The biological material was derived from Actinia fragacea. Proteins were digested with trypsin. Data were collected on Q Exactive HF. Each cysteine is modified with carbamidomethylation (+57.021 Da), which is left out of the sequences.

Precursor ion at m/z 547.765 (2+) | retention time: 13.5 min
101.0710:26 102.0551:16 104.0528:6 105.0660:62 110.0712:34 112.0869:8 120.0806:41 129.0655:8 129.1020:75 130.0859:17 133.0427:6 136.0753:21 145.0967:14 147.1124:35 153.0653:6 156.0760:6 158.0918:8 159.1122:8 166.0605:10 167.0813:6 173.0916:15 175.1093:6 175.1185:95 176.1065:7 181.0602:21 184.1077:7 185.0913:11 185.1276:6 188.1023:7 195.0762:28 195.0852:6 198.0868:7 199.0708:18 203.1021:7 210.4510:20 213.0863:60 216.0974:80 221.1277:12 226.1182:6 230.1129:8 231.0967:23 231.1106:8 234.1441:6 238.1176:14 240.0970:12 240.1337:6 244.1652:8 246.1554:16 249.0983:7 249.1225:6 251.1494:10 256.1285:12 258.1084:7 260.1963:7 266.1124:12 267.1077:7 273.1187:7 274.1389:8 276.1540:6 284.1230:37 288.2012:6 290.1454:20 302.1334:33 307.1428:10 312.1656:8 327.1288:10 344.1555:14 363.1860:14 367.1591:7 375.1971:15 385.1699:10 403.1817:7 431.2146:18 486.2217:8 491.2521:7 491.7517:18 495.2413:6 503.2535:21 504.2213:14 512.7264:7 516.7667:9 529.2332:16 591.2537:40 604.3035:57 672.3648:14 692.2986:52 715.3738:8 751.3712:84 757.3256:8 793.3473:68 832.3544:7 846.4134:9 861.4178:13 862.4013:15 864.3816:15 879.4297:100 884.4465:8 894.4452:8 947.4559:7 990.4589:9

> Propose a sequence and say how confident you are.
SQQFTQEAR
ID confidence: 99%

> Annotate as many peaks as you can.
175.1185  y1
246.1554  y2
375.1971  y3
503.2535  y4
604.3035  y5
751.3712  y6
879.4297  y7
216.0974  b2
344.1555  b3
158.0918  y1-NH3
861.4178  y7-H2O
862.4013  y7-NH3
431.2146  y7-H2O 2+
990.4589  y8-NH3
495.2413  y8-H2O 2+
198.0868  b2-H2O
199.0708  b2-NH3
327.1288  b3-NH3
188.1023  a2
101.0710  Q immonium
102.0551  E immonium
112.0869  R-NH3 immonium
120.0806  F immonium

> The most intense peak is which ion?
m/z 879.4297 is due to y7, that is, the last 7 residues (QFTQEAR), charge 1+.

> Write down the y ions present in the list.
y1, y2, y3, y4, y5, y6 and y7.

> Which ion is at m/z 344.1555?
The peak at m/z 344.1555 is assigned to b3, which represents the first 3 residues (SQQ), charge 1+.

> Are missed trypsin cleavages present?
No, none.